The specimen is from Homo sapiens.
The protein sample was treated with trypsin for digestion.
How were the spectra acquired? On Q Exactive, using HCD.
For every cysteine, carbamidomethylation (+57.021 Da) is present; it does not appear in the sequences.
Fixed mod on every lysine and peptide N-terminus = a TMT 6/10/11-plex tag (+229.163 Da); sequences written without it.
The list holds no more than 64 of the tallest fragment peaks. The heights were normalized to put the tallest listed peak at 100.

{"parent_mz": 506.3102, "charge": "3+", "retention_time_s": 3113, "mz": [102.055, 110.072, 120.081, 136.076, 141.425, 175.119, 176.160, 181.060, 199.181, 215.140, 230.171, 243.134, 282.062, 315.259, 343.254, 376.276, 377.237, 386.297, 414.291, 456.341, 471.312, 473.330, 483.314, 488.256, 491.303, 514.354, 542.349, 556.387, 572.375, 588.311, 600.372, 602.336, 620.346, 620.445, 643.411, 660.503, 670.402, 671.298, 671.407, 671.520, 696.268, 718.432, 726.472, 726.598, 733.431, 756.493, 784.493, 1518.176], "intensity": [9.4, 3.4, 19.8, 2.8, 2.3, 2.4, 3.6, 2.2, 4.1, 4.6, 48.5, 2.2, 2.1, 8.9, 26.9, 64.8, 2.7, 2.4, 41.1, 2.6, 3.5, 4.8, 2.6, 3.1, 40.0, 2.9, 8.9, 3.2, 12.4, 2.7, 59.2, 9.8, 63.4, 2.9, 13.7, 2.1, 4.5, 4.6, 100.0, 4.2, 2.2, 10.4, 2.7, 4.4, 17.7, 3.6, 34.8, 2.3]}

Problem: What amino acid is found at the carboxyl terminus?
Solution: K, lysine.

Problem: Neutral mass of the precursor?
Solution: (m/z − 1.00728) × 3 = 1515.909 Da.

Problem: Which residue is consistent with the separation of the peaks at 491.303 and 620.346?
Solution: Peak-to-peak difference 129.043; matches glutamate (E), residue mass 129.043.

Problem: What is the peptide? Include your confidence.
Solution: LAWALIEDK
Confidence in the match: 99%
Alternative assignments: -

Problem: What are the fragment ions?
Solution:
102.055  immonium E
215.140  IE-CO internal
230.171  whole tag
243.134  IE internal
315.259  a1
343.254  b1
376.276  y1
386.297  a2
414.291  b2
491.303  y2
572.375  a3
600.372  b3
602.336  y3-H2O
620.346  y3
643.411  a4
671.407  b4
733.431  y4
756.493  a5
784.493  b5

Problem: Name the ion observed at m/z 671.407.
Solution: The peak at m/z 671.407 is the ion b4, which here means the first 4 residues (LAWA), charge 1+.

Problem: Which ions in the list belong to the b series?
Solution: b1, b2, b3, b4 and b5.

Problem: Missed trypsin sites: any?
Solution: No.

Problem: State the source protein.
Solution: Titin (TTN, Q8WZ42), residues 29024 to 29032.